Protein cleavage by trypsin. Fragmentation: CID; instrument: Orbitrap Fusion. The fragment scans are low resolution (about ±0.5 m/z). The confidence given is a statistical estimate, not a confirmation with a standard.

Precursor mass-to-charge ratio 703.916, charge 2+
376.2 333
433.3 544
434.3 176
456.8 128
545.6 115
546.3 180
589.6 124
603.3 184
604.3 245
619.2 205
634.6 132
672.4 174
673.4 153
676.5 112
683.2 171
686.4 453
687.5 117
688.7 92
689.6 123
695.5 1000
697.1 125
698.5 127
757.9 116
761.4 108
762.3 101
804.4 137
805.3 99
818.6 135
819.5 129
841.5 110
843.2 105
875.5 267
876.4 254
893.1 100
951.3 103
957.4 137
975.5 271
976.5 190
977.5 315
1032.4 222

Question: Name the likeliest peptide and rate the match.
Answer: VAFITGGGTGLGK(+229.16) (99%)

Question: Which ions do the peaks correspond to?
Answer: y1 376.2, y2 433.3, y2 M+1 434.3, y10++ 545.6, y3 546.3, y4 603.3, y5-H2O 686.4, y5-H2O M+1 687.5, y6 761.4, b9 804.4, y7 818.6, y8 875.5

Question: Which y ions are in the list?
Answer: y1, y2, y3, y4, y6, y7, y8 and y10.

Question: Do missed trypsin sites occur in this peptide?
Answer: There are none.